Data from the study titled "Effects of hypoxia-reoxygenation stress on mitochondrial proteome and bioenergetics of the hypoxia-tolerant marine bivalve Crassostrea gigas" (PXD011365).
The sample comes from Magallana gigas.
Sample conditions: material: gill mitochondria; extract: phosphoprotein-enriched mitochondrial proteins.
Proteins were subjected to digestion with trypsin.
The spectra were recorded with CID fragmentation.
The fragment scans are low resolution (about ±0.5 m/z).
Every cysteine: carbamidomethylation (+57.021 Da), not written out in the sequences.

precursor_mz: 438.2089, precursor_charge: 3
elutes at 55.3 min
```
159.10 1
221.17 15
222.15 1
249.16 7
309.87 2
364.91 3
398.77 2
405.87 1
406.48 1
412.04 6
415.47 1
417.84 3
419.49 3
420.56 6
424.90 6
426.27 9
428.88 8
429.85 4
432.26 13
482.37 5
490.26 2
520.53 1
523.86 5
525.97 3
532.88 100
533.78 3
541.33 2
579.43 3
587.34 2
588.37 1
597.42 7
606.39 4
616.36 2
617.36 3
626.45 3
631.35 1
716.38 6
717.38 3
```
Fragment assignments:
432.26 y3+
309.87 y4++
424.90 y6++
482.37 y7++
532.88 y8++
606.39 y9++
249.16 b2+
221.17 a2+
Potential peptides: {"TFTDTEWEKR": "99%"}
Modifications: none
Formula: C58H85N15O20
Calculated monoisotopic mass: 1311.6095 Da
Cleavages seen: 6 of 9
Precursor neutral mass: 1311.605 Da